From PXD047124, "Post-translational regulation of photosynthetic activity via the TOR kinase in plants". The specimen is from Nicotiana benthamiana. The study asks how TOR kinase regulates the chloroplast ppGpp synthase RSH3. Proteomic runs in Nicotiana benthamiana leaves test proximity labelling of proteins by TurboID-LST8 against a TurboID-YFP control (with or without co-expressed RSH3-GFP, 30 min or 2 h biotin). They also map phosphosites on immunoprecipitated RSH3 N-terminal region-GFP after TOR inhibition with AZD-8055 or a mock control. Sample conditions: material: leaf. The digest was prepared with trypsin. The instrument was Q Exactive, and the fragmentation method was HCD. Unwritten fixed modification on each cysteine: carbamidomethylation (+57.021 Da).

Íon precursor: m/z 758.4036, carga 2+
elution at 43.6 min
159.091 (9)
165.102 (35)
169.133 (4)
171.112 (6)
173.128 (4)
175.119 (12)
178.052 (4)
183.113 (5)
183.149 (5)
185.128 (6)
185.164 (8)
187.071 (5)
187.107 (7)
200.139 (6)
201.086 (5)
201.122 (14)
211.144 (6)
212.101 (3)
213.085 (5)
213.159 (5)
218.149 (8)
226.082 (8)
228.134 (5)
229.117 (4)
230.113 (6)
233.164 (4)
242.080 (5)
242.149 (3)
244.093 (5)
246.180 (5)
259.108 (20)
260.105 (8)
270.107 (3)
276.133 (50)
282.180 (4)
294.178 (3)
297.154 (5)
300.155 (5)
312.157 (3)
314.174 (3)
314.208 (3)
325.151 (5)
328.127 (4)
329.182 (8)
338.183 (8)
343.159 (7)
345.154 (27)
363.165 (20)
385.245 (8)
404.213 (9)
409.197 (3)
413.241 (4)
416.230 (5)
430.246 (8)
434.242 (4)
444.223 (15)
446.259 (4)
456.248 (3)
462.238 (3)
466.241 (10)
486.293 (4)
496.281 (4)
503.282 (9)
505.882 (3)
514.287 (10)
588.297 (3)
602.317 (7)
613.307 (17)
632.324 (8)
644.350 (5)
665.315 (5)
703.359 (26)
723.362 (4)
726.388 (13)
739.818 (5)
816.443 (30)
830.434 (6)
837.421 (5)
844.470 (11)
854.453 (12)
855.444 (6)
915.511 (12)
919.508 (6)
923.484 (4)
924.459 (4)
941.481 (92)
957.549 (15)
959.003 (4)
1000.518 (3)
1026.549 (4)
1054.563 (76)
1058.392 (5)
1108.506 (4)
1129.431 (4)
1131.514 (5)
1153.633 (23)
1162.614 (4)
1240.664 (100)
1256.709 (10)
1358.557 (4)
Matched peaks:
175.119 y1 +R
338.183 y2 +Y
466.241 y3 +Q
613.307 y4 +F
726.388 y5 +L
854.453 y6 +Q
941.481 y7 +S
1054.563 y8 +I
1153.633 y9 +V
1240.664 y10 +S
276.133 b2 +FQ
363.165 b3 +S
462.238 b4 +V
837.421 y6-NH3
924.459 y7-NH3
259.108 b2-NH3
345.154 b3-H2O
444.223 b4-H2O
434.242 a4
173.128 int(IS-CO)
183.113 int(IS-H2O)
185.164 int(VI-CO)
187.107 int(SV)
201.122 int(IS)
213.159 int(VI)
242.149 int(QL)
329.182 int(ISQ)
Candidates:
#1 FQSVISQLFQYR [0.99]
Molecular formula: C71H106N18O19
Bonds covered: 10 of 11
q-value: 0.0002
Neutral mass: 1514.793 Da